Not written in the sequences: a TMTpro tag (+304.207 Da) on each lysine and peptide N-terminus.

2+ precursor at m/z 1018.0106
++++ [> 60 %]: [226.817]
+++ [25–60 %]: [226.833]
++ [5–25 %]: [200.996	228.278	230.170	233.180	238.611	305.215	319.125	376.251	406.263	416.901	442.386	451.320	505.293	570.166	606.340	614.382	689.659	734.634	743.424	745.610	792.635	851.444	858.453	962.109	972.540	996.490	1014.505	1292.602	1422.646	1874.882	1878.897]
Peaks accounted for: 451.320 is y(1); 614.382 is y(2); 743.424 is y(3); 858.453 is y(4); 376.251 is b(1); 505.293 is b(2); 606.340 is b(3); 851.444 is b(6); 1014.505 is b(7); 1292.602 is b(9); 996.490 is b(7)-H2O; 305.215 is intact tag
Hits:
1. AETGTSYYDEYK (99%)
Modified residues: only the fixed ones; Calculated monoisotopic mass: 2034.0079 Da; Mass error: -0.6 ppm; Matched intensity: 35%; Backbone bonds with an ion: 9 of 11; Protein match: Serine--tRNA ligase (serS, Q6MRK1); Location: 11-22; Neutral mass: 2034.007 Da; Residues the ladder does not order: G4-S6

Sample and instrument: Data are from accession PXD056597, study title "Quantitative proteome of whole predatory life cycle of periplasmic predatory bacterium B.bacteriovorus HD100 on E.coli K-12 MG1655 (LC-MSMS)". Source organism: Bdellovibrio bacteriovorus HD100. Recorded for this sample: strain: HD100 and K-12 MG1655; material: cell pellet; genotype: wild type; medium: Ca/HEPES buffer. Digestion protease: trypsin. Source instrument: Orbitrap Fusion Lumos.